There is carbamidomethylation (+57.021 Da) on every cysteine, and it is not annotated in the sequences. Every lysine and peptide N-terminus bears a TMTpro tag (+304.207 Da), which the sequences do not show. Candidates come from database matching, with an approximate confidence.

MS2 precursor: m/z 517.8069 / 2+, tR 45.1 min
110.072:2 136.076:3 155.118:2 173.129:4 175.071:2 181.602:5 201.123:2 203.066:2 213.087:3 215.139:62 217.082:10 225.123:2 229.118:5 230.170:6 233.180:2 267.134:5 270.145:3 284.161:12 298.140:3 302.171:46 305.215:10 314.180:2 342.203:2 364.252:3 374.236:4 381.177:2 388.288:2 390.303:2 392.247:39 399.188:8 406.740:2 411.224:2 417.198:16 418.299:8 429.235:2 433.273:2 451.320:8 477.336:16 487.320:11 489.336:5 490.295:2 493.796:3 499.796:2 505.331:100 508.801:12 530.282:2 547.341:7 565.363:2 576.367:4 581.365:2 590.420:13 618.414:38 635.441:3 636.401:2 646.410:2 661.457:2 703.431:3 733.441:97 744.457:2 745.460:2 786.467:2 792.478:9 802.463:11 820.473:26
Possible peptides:
#1 SLVESVP | likely, 65%
Measured neutral mass: 1033.599 Da
Fragment matches: int(VE-CO) at 201.123, y2 at 215.139, int(ES) at 217.082, int(VE) at 229.118, y3-H2O at 284.161, y3 at 302.171, tag ion at 305.215, int(LVE) at 342.203, a1 at 364.252, b1 at 392.247, int(LVES) at 429.235, a2 at 477.336, b2-H2O at 487.320, b2 at 505.331, prec-H2O 2+ at 508.801, y5 at 530.282, b4 at 733.441, a5 at 792.478, b5-H2O at 802.463, b5 at 820.473

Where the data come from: Material from Mus musculus was analysed. The study develops a luminescence-based high-throughput assay for GLUT4 translocation and identifies a small-molecule insulin sensitizer that acts through Unc119 proteins, independently of PPAR. Proteomics samples were TMTpro 16-plex labelled, pooled and fractionated, so each run holds a mix of conditions. Sample details: multiplex: pooled TMTpro-16plex channels of mixed experimental conditions. The proteins underwent trypsin digestion. Measured on Orbitrap Eclipse (HCD).